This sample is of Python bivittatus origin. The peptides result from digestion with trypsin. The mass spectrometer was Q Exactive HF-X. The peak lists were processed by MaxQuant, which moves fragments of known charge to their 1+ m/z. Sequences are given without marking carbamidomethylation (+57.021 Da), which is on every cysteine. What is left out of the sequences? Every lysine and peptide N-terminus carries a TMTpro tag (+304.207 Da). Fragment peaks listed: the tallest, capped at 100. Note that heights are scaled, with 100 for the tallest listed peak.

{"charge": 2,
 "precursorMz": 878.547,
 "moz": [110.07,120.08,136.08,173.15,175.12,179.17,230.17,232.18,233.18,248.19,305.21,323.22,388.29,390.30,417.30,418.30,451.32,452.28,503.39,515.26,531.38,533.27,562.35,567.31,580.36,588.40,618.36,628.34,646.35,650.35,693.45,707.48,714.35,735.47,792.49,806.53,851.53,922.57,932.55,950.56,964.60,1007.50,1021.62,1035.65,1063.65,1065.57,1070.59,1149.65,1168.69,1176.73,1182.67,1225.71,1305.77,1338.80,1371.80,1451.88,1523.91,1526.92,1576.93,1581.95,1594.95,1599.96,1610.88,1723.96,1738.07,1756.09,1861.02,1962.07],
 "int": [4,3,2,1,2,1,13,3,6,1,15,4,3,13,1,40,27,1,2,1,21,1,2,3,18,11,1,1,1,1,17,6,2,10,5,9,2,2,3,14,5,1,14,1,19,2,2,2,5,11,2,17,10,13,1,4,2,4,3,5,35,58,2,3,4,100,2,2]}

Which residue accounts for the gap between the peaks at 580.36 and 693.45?
Peak-to-peak difference 113.09; matches leucine or isoleucine (L/I), residue mass 113.08.

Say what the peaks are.
y1 +K: 451.32
y2 +E: 580.36
y3 +L: 693.45
y4 +L: 806.53
y6 +SA: 964.60
y7 +G: 1021.62
y8 +F: 1168.69
y9 +G: 1225.71
y10 +L: 1338.80
b1 +L: 418.30
b2 +L: 531.38
b3 +G: 588.40
b4 +F: 735.47
b5 +G: 792.49
b7 +SA: 950.56
b8 +L: 1063.65
b9 +L: 1176.73
b10 +E: 1305.77
y2-H2O: 562.35
b7-H2O: 932.55
a1: 390.30
a2: 503.39
a4: 707.48
a7: 922.57
a8: 1035.65
parent: 1756.09
imm. F: 120.08
tag ion: 305.21

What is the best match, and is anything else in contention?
{"LLGFGSALLEK": "99%"}

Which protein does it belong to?
AP-2 complex subunit alpha (LOC103060788, A0A9F2W790), residues 835 to 845.

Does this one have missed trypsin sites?
No missed cleavages.

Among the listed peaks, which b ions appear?
b1, b2, b3, b4, b5, b7, b8, b9 and b10.

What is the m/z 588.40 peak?
You are looking at b3 at m/z 588.40, which corresponds to the first 3 residues (LLG), charge 1+.